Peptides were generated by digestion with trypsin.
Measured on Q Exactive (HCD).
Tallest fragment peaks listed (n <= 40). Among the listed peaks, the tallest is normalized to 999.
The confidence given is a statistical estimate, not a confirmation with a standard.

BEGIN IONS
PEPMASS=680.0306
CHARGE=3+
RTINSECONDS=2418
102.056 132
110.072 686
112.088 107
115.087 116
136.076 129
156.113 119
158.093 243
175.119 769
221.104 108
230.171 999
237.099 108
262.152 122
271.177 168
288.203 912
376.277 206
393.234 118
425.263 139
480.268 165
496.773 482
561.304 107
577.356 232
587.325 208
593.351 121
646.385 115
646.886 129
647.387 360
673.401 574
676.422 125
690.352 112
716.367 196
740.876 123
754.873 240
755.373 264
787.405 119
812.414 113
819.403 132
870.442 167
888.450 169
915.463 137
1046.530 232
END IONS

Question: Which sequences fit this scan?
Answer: (+229.16)-YSLRQDGAVC(+57.02)ELEIR (90%)

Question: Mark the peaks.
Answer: 102.056 immonium E, 112.088 immonium R-NH3, 136.076 immonium Y, 158.093 y1-NH3, 175.119 y1, 230.171 tag ion, 271.177 y2-NH3, 288.203 y2, 393.234 b1, 480.268 b2, 496.773 b6(2+), 593.351 b3, 690.352 b10(2+), 754.873 b11(2+), 755.373 b11(2+) 13C, 819.403 y6, 1046.530 y9

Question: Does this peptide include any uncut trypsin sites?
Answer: Missed after R4; count 1.